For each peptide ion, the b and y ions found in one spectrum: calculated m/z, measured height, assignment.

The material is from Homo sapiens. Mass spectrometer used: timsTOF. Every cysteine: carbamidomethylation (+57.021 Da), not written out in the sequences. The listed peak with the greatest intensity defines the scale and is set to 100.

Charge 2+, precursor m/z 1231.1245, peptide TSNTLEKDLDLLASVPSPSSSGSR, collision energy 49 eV
861.406	23	y9
1047.506	15	y11
1118.544	21	y12
1230.621	79	b11
1231.628	100	y13
1344.712	9	y14

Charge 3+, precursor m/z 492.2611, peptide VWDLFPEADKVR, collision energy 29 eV
286.155	10	b2
359.198	13	y6++
401.182	11	b3
402.282	13	y3
407.725	25	y7++
481.259	22	y8++
517.309	24	y4
537.801	10	y9++
588.346	10	y5
595.314	10	y10++
661.334	6	b5
688.354	13	y11++
717.389	44	y6
814.442	100	y7
961.510	6	y8
1074.594	10	y9
1189.621	4	y10

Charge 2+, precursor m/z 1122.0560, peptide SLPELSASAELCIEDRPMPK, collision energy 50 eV
375.206	88	y3
427.219	55	b4
540.303	60	b5
628.360	72	y5
743.387	36	y6
785.404	83	b8
872.429	100	y7
1458.708	51	y12

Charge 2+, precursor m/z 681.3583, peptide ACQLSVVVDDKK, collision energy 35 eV
232.075	45	b2
275.208	31	y2
360.134	31	b3
390.235	33	y3
473.218	55	b4
505.262	11	y4
560.250	28	b5
604.330	47	y5
659.318	35	b6
703.398	27	y6
758.387	20	b7
802.467	100	y7
857.455	36	b8
889.499	20	y8
1002.583	21	y9
1087.509	23	b10
1130.642	34	y10

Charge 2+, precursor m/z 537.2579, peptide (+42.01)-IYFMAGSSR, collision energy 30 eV
319.165	36	b2
406.204	22	y4
466.234	32	b3
477.242	48	y5
608.282	81	y6
755.350	100	y7
918.414	23	y8

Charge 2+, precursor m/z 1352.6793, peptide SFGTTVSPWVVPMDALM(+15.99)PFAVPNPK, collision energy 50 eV
358.208	79	y3
455.261	68	y4
680.325	100	b7
869.488	59	y8
1062.526	95	b10
1161.594	64	b11
1200.645	47	y11